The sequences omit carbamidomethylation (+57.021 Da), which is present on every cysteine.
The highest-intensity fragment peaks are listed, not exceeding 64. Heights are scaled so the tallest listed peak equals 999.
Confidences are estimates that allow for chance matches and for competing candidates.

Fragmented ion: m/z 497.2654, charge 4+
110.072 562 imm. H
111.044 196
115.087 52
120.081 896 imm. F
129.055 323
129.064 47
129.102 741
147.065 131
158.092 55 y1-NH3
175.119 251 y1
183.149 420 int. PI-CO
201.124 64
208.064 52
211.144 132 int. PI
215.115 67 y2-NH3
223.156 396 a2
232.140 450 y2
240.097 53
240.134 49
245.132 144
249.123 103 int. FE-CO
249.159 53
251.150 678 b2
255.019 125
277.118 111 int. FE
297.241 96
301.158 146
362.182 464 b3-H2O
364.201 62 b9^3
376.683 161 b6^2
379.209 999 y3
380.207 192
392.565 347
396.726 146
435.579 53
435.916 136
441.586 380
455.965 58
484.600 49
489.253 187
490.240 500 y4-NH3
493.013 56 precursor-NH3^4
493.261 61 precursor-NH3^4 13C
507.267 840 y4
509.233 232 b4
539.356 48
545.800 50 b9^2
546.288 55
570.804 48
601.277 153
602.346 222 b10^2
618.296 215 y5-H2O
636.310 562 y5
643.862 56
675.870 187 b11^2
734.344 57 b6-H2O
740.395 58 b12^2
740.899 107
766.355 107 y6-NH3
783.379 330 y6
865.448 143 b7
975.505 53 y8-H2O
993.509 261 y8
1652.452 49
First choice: HLEEKDLKPIFEQFGR
Posterior probability: 99%
PTMs: none
Molecular formula: C91H140N24O26
Calculated monoisotopic mass: 1985.0371 Da
Mass error: -2.3 ppm
Organism: Homo sapiens
Residues whose order the peaks leave open: H1-L2, K5-D6

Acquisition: Derived from Homo sapiens. Proteins were subjected to digestion with trypsin. Tandem mass spectra were obtained by HCD.